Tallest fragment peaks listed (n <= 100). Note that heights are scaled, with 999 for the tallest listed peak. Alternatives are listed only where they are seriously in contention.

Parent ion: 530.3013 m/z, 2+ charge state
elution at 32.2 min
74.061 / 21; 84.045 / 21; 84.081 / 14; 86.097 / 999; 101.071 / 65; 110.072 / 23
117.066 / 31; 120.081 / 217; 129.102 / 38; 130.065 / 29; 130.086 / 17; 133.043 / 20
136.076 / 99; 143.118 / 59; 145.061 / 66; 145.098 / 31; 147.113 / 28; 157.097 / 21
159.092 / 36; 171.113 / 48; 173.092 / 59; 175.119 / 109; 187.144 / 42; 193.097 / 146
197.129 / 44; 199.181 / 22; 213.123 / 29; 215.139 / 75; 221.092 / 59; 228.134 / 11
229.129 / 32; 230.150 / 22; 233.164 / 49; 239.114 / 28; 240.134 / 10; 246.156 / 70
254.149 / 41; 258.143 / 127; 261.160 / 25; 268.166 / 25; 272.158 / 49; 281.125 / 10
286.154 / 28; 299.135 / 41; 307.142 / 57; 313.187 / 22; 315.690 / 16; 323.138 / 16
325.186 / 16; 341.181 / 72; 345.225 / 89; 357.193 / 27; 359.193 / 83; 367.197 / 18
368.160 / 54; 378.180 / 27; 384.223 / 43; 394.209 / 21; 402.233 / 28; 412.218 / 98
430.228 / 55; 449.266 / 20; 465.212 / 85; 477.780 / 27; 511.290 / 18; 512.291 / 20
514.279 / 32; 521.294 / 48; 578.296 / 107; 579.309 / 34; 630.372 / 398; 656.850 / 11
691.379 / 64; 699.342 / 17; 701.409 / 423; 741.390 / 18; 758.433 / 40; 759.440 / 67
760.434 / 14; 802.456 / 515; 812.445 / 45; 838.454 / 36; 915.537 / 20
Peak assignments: imm T 74.061, imm L/I 86.097, a(2) 117.066, int. GL-28 143.118, b(2) 145.061, int. TA-28 145.098, imm W 159.092, int. GL 171.113, int. TA 173.092, y(1) 175.119, int. LT-28 187.144, int. LT-18 197.129, int. LT 215.139, y(2)-17 229.129, a(3) 230.150, b(3)-18 240.134, y(2) 246.156, int. GLT-18 254.149, b(3) 258.143, int. GLT 272.158, int. VW 286.154, y(5)^2 315.690, b(4)-18 341.181, y(3) 345.225, int. AVW 357.193, b(4) 359.193, a(5) 402.233, b(5)-18 412.218, b(5) 430.228, y(8)-18^2 449.266, y(9)-18^2 477.780, b(6)-18 511.290, y(4)-17 514.279, precursor-18^2 521.294, y(5) 630.372, y(6) 701.409, y(7) 802.456, y(8) 915.537
Interpretation: SGLTAVWVAR (high)
Modifications: none | Formula: C48H78N14O13 | Theoretical neutral mass: 1058.5873 Da | Error: +0.7 ppm | Backbone bonds with an ion: 7 of 9 | Protein: Coatomer subunit alpha (COPA, P53621) | Position in protein: 414-423 | Taxon: Homo sapiens | Measured neutral mass: 1058.588 Da

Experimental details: The sample derives from Homo sapiens. Sample conditions: run type: fraction series; strain: Hep3B; material: cells; health: hepatocellular carcinoma; method: Q Exactive, data-dependent LC-MS/MS; fraction: fraction 13. Note that fragmentation was by HCD.